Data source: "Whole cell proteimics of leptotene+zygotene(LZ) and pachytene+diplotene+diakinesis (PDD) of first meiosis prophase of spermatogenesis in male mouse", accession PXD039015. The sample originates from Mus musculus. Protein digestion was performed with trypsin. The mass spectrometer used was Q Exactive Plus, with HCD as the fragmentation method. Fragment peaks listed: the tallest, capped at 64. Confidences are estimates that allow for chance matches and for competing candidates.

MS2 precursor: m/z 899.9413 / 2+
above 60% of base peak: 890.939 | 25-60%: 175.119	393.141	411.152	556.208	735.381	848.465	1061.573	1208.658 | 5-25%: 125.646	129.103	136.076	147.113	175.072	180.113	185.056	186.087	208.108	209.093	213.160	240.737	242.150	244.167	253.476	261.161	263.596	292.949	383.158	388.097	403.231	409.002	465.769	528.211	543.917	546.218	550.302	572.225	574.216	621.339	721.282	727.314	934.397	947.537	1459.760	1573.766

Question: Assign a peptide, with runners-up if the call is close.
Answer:
1. QPDSYFNVLNAFLDR | 99%

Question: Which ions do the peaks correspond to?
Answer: 136.076 (imm(Y)); 175.119 (y1); 186.087 (internal NA); 208.108 (b2-H2O); 209.093 (b2-NH3); 213.160 (internal VL); 261.161 (internal FL); 403.231 (y3); 411.152 (b4-NH3); 550.302 (y4); 574.216 (b5-NH3); 621.339 (y5); 721.282 (b6-NH3); 735.381 (y6); 848.465 (y7); 890.939 (parent-H2O 2+); 934.397 (b8-NH3); 947.537 (y8); 1061.573 (y9); 1208.658 (y10); 1573.766 (y13)

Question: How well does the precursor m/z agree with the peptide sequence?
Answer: Expected m/z 899.9416; deviation -0.3 ppm.

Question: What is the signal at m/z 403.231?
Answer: The peak at m/z 403.231 is y3: the last 3 residues (LDR), charge 1+.

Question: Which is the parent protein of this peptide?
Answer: Cysteine protease ATG4B (Atg4b, Q8BGE6), residues 104 to 118.

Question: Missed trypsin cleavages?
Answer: Missed cleavages: none.